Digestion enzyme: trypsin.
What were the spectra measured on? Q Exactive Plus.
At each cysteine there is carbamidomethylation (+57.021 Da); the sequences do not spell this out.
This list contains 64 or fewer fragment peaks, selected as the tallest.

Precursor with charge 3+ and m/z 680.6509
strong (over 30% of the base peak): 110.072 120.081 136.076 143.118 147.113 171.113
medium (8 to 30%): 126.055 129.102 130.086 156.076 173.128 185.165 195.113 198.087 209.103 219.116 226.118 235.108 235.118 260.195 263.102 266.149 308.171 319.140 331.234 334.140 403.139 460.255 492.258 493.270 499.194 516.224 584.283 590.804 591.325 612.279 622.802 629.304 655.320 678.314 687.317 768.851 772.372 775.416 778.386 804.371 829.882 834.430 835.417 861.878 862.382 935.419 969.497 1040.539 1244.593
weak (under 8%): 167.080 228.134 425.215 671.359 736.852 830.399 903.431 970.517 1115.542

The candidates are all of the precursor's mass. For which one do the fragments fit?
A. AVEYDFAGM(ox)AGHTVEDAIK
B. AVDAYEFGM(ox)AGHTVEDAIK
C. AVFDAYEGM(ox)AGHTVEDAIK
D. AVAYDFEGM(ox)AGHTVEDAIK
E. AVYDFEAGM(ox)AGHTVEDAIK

The answer is AVFDAYEGM(ox)AGHTVEDAIK, option C.

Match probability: 0.99
Peak labels:
143.12  a2
110.07  H immonium
120.08  F immonium
171.11  b2
136.08  Y immonium
147.11  y1
263.10  int FD
129.10  y1-H2O
334.14  int FDA
622.80  y12 2+
768.85  y14 2+
130.09  y1-NH3
687.32  y13 2+
969.50  y9
804.37  y15 2+
862.38  y16 2+ isotope
935.42  y17 2+
1040.54  y10
775.42  y7
235.11  int AY
260.20  y2
655.32  y13-CH4SO 2+
829.88  y16-CH4SO 2+
331.23  y3
861.88  y16 2+
1244.59  y12
772.37  y15-CH4SO 2+
590.80  y12-CH4SO 2+
678.31  y13-H2O 2+
736.85  y14-CH4SO 2+